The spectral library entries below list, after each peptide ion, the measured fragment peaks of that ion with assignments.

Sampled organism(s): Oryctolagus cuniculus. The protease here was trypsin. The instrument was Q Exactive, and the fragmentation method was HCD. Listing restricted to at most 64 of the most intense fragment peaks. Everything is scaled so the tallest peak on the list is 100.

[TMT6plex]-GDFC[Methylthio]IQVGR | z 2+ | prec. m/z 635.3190
101.07	48	imm(Q)
110.07	56	?
122.01	27	?
133.88	18	?
154.78	16	?
158.09	42	y1-NH3
175.12	100	y1
183.11	20	?
214.38	18	?
215.11	19	y2-NH3
230.17	55	cleaved tag
317.15	19	?
368.08	19	?
388.26	18	?
402.22	47	b2
441.13	20	?
482.06	17	?
511.78	18	?
516.57	19	?
527.29	32	?
549.29	43	b3
607.55	19	?
647.13	19	?
698.28	83	b4
783.37	36	a5
790.10	23	?
811.37	43	b5
868.42	30	y7
920.17	21	?
939.42	57	b6
1112.50	53	?
1113.50	59	?
1115.51	40	?
1177.61	21	?
Confidence in the match: 99%

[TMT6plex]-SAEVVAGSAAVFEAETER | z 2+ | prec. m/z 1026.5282
100.51	6	?
109.69	5	?
113.12	5	?
120.08	5	imm(F)
121.54	6	?
163.95	5	?
175.12	39	y1
223.14	5	?
228.11	5	?
230.17	50	cleaved tag
277.12	5	internal-FE
287.13	12	y2-NH3
289.21	16	a1
304.16	6	y2
317.20	27	b1
342.23	5	?
348.15	6	internal-FEA
358.21	6	?
360.24	21	a2
361.18	6	?
387.19	6	?
388.24	18	b2
393.73	8	?
405.21	18	y3
457.25	7	?
489.29	24	a3
501.28	5	?
517.28	100	b3
588.35	7	a4
605.29	27	y5
616.35	53	b4
623.36	5	?
688.19	6	?
715.42	39	b5
750.18	6	?
786.46	21	b6
828.34	6	?
875.65	6	?
881.40	9	y7
930.50	7	b8
948.27	5	?
1018.01	7	p-NH3^2
1051.50	8	y9
1072.58	12	b10
1122.53	8	y10
1209.58	7	y11
1213.34	8	?
1266.59	14	y12
1337.63	23	y13
1436.69	16	y14
1437.70	18	y14 isotope
1503.55	5	?
1535.76	11	y15
1536.77	11	y15 isotope
1894.91	11	?
1895.91	26	?
Confidence in the match: 99%

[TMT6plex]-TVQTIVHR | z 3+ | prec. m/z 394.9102
101.07	25	imm(Q)
105.62	6	?
110.07	100	imm(H)
110.69	7	?
142.53	5	?
143.72	5	?
155.09	6	?
156.08	7	?
158.09	10	y1-NH3
165.62	10	?
167.08	8	?
175.12	82	y1
187.14	10	?
192.64	7	?
201.65	10	?
209.14	7	internal-VH-CO
213.09	6	?
220.11	8	?
230.17	38	cleaved tag
237.13	16	internal-VH
249.10	9	?
252.14	16	?
265.61	6	?
287.19	9	?
290.97	5	?
294.22	9	?
295.15	23	y2-NH3
303.22	19	a1
304.61	5	?
312.18	30	y2
331.22	57	b1
341.73	6	?
368.07	6	?
376.27	9	?
378.28	8	?
402.29	15	a2
411.25	58	y3
429.30	6	?
430.29	71	b2
447.31	21	?
483.47	6	?
524.33	19	y4
558.34	33	b3
625.38	15	y5
631.40	9	?
641.38	8	b4-H2O
807.86	6	?
869.07	6	?
904.56	8	?
927.92	7	?
1071.78	7	?
1138.86	7	?
Confidence in the match: 99%